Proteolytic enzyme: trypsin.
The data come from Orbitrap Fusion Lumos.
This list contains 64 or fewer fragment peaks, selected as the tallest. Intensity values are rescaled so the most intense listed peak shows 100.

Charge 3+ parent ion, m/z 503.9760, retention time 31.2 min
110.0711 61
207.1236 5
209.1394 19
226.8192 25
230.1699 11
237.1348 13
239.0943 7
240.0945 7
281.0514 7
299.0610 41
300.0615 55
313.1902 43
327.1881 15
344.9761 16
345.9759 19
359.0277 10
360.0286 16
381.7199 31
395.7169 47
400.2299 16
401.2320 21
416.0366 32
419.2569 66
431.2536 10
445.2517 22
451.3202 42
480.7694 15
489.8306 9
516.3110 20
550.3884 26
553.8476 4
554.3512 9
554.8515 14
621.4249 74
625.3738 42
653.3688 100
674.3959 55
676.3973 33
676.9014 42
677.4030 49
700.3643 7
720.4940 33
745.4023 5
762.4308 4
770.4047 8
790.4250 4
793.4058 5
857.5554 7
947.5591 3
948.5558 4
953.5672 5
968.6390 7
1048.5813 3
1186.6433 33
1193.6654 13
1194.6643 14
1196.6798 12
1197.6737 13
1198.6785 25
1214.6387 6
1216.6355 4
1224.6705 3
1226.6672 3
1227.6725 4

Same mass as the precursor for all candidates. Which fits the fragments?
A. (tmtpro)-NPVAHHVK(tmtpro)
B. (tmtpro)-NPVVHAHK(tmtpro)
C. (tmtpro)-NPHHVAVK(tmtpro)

Option C, (tmtpro)-NPHHVAVK(tmtpro). Matching the b and y ions to the spectrum gives 5 for A, 3 for B and 13 for C.

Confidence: near certain
Fragment ions:
ion	m/z
immonium H	110.0711
int. HV-CO	209.1394
int. HV	237.1348
b(3) 2+	327.1881
b(4) 2+	395.7169
b(1)	419.2569
b(5) 2+	445.2517
y(1)	451.3202
b(6) 2+	480.7694
b(2)	516.3110
y(2)	550.3884
y(3)	621.4249
a(3)	625.3738
b(3)	653.3688
y(4)	720.4940
a(4)	762.4308
b(4)	790.4250
y(5)	857.5554